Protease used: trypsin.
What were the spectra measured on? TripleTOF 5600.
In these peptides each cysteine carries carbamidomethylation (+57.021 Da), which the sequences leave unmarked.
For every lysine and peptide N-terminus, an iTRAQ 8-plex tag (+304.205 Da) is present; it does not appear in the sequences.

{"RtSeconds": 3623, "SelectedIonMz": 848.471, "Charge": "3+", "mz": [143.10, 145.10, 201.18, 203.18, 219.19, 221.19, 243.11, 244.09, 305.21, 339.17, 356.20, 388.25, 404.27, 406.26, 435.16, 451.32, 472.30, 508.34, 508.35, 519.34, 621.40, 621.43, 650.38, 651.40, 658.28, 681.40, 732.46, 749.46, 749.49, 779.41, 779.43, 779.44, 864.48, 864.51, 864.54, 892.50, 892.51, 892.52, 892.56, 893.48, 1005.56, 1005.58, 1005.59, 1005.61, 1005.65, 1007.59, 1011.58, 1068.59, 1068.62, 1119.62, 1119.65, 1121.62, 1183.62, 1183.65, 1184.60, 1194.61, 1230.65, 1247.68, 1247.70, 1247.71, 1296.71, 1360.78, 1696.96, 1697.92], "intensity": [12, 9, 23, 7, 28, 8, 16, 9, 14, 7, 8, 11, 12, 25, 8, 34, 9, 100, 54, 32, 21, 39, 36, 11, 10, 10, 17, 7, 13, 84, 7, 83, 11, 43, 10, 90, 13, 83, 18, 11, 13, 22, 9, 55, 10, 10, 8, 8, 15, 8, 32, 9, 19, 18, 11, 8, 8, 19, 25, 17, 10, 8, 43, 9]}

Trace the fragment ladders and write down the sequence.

With m/z 848.471 and charge 3+, the precursor has a neutral mass of 2542.391 Da.

Series: y; read from: C-terminus; start: water plus a proton (19.018):
y1 451.32: +432.30 = K(+304.21)
y2 508.34: +57.02 = G
y3 621.43: +113.09 = L/I
y4 749.49: +128.06 = Q
y5 864.51: +115.02 = D
y6 1011.58: +147.07 = F
y7 1068.59: +57.01 = G
y8 1183.62: +115.03 = D
y9 1296.71: +113.09 = L/I
From the last y ion up to MH+: 1246.69 = residues not identified by this step

b series read N-terminus first; origin at a proton (1.007):
b1 406.26: +405.25 = T with the terminal +304.21
b2 519.34: +113.08 = L/I
b3 650.38: +131.04 = M
b4 779.43: +129.05 = E
b5 892.51: +113.08 = L/I
b6 1005.59: +113.08 = L/I
b7 1119.65: +114.06 = N
b8 1247.70: +128.05 = Q
b9 1360.78: +113.08 = L/I

The match is TLMELLNQLDGFDQLGK (calculated mass 2542.393 Da). The mass differences alone cannot distinguish L from I.

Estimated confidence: near certain, 99%
What each peak is: 451.32 (y1) | 508.34 (y2) | 621.43 (y3) | 749.49 (y4) | 864.51 (y5) | 1011.58 (y6) | 1068.59 (y7) | 1183.62 (y8) | 1296.71 (y9) | 406.26 (b1) | 519.34 (b2) | 650.38 (b3) | 779.43 (b4) | 892.51 (b5) | 1005.59 (b6) | 1119.65 (b7) | 1247.70 (b8) | 1360.78 (b9) | 732.46 (y4-NH3) | 305.21 (tag ion)